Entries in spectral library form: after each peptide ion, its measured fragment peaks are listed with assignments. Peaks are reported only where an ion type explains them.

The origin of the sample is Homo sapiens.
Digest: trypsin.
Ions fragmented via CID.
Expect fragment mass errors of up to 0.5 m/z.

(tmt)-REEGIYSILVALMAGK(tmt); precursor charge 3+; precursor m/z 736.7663
376.16 36 y1
377.32 8 y1 isotope
433.16 89 y2
434.08 11 y2 isotope
504.25 65 y3
505.25 10 y3 isotope
589.19 9 b8^2
626.23 12 b3-H2O
635.34 39 y4
636.31 9 y4 isotope
645.73 11 b9^2
695.28 38 b10^2
701.32 18 b4
748.31 12 y5
787.45 76 b12^2
819.29 14 y6
820.28 5 y6 isotope
853.11 53 b13^2
888.56 100 b14^2
916.84 26 b15^2
959.45 5 b6-H2O
How sure: almost certain